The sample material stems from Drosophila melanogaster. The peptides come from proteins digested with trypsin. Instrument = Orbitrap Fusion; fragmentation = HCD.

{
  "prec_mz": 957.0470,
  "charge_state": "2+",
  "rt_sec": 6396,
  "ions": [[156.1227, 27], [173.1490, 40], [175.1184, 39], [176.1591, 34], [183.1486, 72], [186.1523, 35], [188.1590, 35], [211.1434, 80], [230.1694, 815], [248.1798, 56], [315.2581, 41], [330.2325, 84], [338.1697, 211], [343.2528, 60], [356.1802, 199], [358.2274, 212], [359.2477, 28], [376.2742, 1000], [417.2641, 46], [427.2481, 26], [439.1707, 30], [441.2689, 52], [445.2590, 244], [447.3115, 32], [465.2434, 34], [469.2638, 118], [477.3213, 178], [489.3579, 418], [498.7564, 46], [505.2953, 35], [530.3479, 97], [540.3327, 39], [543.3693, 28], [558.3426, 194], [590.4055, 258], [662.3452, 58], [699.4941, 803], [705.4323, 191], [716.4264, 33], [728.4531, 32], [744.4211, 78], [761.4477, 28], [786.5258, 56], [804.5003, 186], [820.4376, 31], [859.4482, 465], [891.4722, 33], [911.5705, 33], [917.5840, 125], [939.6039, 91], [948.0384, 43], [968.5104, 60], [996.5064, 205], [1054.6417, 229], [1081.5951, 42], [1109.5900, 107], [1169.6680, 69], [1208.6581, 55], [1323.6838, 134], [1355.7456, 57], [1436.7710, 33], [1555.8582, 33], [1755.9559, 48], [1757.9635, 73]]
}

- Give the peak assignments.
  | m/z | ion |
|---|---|
| 376.2742 | y(1) +K[TMT6plex] |
| 477.3213 | y(2) +T |
| 590.4055 | y(3) +I |
| 705.4323 | y(4) +D |
| 804.5003 | y(5) +V |
| 917.5840 | y(6) +L |
| 1054.6417 | y(7) +H |
| 1169.6680 | y(8) +D |
| 1355.7456 | y(9) +W |
| 1555.8582 | y(11) +SI |
| 358.2274 | b(1) +[TMT6plex]-Q |
| 445.2590 | b(2) +S |
| 558.3426 | b(3) +I |
| 744.4211 | b(4) +W |
| 859.4482 | b(5) +D |
| 996.5064 | b(6) +H |
| 498.7564 | b(6)++ |
| 1109.5900 | b(7) +L |
| 1208.6581 | b(8) +V |
| 1323.6838 | b(9) +D |
| 662.3452 | b(9)++ |
| 1436.7710 | b(10) +I |
| 359.2477 | y(1)-NH3 |
| 427.2481 | b(2)-H2O |
| 540.3327 | b(3)-H2O |
| 330.2325 | a(1) |
| 417.2641 | a(2) |
| 530.3479 | a(3) |
| 716.4264 | a(4) |
| 968.5104 | a(6) |
| 1081.5951 | a(7) |
| 948.0384 | parent-H2O++ |
| 439.1707 | int WDH |
| 441.2689 | int LVDI |
| 465.2434 | int DHLV |
| 230.1694 | whole tag |

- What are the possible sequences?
  1) [TMT6plex]-QSIWDHLVDITK[TMT6plex] 0.99

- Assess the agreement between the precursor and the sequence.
  The expected m/z is 957.0485, making the error -1.5 ppm.